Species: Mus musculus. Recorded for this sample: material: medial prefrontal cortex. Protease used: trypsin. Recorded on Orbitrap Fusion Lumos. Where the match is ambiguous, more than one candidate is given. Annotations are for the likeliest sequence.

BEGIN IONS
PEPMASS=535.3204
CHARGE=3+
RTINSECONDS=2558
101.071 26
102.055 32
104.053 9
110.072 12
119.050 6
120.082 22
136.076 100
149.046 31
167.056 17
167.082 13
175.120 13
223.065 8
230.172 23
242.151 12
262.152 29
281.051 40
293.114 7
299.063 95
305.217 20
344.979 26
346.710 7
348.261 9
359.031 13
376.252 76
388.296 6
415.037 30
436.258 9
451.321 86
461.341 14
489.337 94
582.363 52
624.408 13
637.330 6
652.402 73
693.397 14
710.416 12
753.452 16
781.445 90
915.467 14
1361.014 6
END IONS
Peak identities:
- immonium Q, 101.07
- immonium E, 102.06
- immonium M, 104.05
- immonium Y, 136.08
- internal-LQ, 242.15
- internal-YE, 293.11
- whole tag, 305.22
- a1, 348.26
- b1, 376.25
- y1, 451.32
- a2, 461.34
- b2, 489.34
- y2, 582.36
- a3, 624.41
- b3, 652.40
- y3-NH3, 693.40
- y3, 710.42
- a4, 753.45
- b4, 781.45
Ranking:
  (+304.21)-AIYELQMK(+304.21) (99%)
PTMs: a TMTpro tag on the N-terminus and a TMTpro tag on K8; Molecular formula: C61[13C]14H124N12[15N]4O19S; Monoisotopic mass: 1602.9300 Da; Precursor error: +5.8 ppm; Share of listed intensity explained: 64%; Backbone bonds with an ion: 7 of 7; Taxon: Mus musculus; Residues whose order the peaks leave open: none